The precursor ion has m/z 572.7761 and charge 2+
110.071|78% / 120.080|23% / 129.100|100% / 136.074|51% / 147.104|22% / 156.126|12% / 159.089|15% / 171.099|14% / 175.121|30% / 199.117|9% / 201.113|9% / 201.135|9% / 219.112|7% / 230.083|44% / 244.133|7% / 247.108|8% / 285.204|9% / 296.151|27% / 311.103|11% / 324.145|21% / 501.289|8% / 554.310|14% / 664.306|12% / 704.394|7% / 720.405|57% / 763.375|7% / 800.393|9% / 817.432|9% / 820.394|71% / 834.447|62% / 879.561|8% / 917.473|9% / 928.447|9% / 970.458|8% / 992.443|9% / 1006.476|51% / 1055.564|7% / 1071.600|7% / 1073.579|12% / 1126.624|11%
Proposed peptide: YM[Oxidation]NPSFITR (confidence 90%)
Mods: oxidation on M2
Matched intensity: 28%
Bonds covered: 3 of 8
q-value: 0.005
Observed mass: 1143.538 Da
Stretches of unproven order: Y1-M2, P4-T8
Peak annotations: y7 at 834.447, y6 at 720.405, Imm-Y at 136.074, y1 at 175.121, Imm-F at 120.080, b2 at 311.103, y7-NH3 at 817.432, b2-CH4SO at 247.108

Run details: Peptides were produced with trypsin as the protease.